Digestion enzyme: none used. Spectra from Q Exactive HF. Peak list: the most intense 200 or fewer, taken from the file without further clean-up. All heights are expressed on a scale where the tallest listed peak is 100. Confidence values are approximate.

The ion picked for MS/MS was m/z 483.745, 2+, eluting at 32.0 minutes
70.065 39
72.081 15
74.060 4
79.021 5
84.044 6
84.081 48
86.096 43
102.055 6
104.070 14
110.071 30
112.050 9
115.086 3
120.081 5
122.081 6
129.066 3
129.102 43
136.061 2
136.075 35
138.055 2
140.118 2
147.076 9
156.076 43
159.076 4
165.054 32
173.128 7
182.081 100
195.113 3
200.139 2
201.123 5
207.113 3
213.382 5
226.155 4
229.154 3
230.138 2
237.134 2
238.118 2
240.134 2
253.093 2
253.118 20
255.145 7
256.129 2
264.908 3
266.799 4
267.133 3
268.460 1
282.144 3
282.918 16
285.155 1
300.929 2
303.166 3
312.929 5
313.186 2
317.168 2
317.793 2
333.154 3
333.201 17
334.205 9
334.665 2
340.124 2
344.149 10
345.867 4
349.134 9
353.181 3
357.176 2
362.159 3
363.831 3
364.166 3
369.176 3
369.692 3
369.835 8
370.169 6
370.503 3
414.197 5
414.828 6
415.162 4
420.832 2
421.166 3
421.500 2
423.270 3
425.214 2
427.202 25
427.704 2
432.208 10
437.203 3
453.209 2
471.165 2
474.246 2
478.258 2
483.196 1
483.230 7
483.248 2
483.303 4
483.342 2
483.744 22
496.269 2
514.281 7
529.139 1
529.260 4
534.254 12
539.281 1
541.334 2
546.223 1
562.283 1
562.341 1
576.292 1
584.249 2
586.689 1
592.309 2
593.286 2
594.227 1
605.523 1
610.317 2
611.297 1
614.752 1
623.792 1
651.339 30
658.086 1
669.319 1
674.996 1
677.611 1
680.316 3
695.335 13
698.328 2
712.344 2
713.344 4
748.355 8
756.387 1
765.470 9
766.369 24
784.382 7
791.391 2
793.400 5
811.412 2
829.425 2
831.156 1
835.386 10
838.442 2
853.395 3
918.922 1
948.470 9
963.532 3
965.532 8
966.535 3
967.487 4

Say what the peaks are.
imm V	72.081
imm K-NH3	84.081
imm L/I	86.096
imm H	110.071
y1+	156.076
a2+	173.128
b2+	201.123
y2-H2O+	237.134
y2+	255.145
internal SDH	340.124
a4+	425.214
y7++	427.202
y7++ 13C	427.704
b4+	453.209
internal SDHM	471.165
precursor++	483.744
y4-H2O+	496.269
y4+	514.281
b5+	584.249
y5+	651.339
b6+	712.344
y6-H2O+	748.355
y6+	766.369
b7-H2O+	793.400
b7+	811.412
y7-H2O+	835.386
y7+	853.395

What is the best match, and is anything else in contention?
ISDHMKVH
Reliability: 99%
Probably mixed in: SSKEPPSAY (2+, m/z 483.23): y1+ 182.081, y2+ 253.118, b3+ 303.166, b4+ 432.208, y4+ 437.203, b5+ 529.260, y5+ 534.254, b7+ 713.344, b8+ 784.382, y7+ 791.391